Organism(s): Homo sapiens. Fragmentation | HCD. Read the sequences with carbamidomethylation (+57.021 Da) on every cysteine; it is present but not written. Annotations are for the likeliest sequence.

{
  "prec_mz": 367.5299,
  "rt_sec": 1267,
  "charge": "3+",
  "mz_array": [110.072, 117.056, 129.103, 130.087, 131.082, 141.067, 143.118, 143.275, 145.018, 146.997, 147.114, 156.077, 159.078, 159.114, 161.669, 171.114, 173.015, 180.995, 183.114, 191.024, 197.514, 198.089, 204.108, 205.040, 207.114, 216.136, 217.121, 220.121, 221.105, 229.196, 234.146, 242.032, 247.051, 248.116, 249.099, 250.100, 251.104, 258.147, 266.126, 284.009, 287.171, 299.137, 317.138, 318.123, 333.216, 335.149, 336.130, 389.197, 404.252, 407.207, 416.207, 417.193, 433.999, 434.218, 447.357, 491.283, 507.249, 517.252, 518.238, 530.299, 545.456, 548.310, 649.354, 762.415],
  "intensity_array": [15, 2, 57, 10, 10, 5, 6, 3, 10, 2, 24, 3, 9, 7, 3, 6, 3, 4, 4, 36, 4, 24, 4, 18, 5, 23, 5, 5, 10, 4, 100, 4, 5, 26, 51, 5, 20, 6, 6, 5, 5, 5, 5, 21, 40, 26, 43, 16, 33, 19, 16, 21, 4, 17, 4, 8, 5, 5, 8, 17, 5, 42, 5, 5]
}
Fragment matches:
- y(1), 147.114
- y(2), 234.146
- y(3), 333.216
- y(4), 404.252
- y(5), 491.283
- y(6), 548.310
- y(7), 649.354
- b(2), 266.126
- b(9)²⁺, 434.218
- y(1)-H2O, 129.103
- y(1)-NH3, 130.087
- y(2)-H2O, 216.136
- y(2)-NH3, 217.121
- y(6)-H2O, 530.299
- b(2)-H2O, 248.116
- b(2)-NH3, 249.099
- b(3)-H2O, 335.149
- b(3)-NH3, 336.130
- int. TG-CO, 131.082
- int. TG-H2O, 141.067
- int. AV-CO, 143.118
- int. TG, 159.078
- int. AV, 171.114
- int. VTG, 258.147
- Imm-H, 110.072
Rank 1: QHSVTGSAVSK
Posterior probability: 99%
Alternative assignments: -
Formula: C45H77N15O17; Theoretical neutral mass: 1099.5622 Da; Backbone bonds with an ion: 8 of 10; Observed mass: 1099.568 Da